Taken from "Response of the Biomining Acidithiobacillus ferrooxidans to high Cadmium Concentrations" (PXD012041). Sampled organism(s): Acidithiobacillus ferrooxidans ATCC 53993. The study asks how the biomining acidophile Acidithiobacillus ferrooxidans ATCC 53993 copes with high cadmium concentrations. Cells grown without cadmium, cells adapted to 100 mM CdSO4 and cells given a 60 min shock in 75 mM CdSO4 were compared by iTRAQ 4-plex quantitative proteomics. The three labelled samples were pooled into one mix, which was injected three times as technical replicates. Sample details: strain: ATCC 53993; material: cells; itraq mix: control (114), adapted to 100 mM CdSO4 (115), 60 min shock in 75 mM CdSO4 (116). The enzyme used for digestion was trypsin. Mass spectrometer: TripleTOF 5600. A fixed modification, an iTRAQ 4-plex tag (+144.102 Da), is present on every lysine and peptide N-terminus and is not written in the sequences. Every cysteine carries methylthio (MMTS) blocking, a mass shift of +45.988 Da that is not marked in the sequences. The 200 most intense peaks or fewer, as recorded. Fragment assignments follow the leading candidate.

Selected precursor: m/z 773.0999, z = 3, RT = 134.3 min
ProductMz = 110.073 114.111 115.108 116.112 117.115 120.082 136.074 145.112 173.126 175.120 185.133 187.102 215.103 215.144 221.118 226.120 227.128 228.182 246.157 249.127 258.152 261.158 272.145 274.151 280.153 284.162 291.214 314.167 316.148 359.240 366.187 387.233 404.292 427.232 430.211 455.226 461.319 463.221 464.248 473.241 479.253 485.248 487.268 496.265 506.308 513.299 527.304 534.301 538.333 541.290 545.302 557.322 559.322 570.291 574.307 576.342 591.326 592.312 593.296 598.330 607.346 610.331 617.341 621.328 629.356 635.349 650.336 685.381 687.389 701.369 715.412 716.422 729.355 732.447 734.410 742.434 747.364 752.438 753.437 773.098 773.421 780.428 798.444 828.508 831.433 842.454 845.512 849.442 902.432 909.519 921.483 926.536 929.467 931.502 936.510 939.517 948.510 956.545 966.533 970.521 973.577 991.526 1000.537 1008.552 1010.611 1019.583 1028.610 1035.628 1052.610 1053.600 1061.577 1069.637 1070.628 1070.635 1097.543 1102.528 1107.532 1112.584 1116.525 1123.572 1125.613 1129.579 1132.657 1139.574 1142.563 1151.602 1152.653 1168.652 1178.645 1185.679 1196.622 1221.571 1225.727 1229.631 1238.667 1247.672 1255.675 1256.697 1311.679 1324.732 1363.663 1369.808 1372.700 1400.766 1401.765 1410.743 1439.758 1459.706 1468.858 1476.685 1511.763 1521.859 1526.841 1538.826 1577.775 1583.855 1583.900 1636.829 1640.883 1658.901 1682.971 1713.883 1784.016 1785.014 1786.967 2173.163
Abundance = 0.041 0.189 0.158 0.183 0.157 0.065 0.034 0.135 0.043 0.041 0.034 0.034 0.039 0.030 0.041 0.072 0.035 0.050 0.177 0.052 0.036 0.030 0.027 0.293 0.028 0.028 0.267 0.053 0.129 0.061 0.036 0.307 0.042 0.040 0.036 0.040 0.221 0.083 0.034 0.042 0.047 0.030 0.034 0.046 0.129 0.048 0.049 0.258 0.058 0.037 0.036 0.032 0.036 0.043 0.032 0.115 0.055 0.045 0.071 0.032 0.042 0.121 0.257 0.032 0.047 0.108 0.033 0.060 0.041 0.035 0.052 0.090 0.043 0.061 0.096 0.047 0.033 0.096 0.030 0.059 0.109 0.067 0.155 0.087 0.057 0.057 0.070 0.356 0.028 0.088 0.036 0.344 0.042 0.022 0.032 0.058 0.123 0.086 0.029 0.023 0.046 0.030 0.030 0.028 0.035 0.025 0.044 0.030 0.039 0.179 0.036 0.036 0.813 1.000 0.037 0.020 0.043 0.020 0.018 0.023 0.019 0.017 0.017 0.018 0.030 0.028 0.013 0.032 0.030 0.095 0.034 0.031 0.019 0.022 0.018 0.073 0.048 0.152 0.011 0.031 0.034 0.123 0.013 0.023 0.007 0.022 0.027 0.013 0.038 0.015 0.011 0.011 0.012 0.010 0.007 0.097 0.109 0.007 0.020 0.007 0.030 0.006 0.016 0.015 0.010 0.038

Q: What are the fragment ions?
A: 291.214: y1 +K; 404.292: y2 +I; 461.319: y3 +G; 576.342: y4 +D; 732.447: y5 +R; 845.512: y6 +I; 973.577: y7 +Q; 1070.635: y8 +P; 1185.679: y9 +D; 1256.697: y10 +A; 1369.808: y11 +L; 1468.858: y12 +V; 1583.900: y13 +D; 1682.971: y14 +V; 1784.016: y15 +T; 274.151: b1 +E; 387.233: b2 +L; 534.301: b3 +F; 635.349: b4 +T; 734.410: b5 +V; 849.442: b6 +D; 948.510: b7 +V; 1061.577: b8 +L; 1247.672: b10 +AD; 559.322: y4-NH3; 715.412: y5-NH3; 828.508: y6-NH3; 956.545: y7-NH3; 1052.610: y8-H2O; 1053.600: y8-NH3; 527.304: y8-NH3²⁺; 1168.652: y9-NH3; 1238.667: y10-H2O; 617.341: b4-H2O; 716.422: b5-H2O; 831.433: b6-H2O; 1229.631: b10-H2O; 246.157: a1; 359.240: a2; 506.308: a3; 773.098: precursor³⁺; 215.103: int(VD); 226.120: int(PQ); 261.158: int(LF); 314.167: int(VDV); 316.148: int(TVD); 610.331: int(PQIRD); 120.082: Imm-F; 114.111: reporter ion; 115.108: reporter ion; 116.112: reporter ion; 117.115: reporter ion; 1785.014: y15+i

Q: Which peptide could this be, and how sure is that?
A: ELFTVDVLADPQIRDGIK (near certain)

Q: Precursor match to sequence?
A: Theoretical m/z 773.1050; mass error -6.6 ppm.

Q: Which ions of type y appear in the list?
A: y1, y2, y3, y4, y5, y6, y7, y8, y9, y10, y11, y12, y13, y14 and y15.

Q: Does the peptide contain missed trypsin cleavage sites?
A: 1, on the C-terminal side of R14.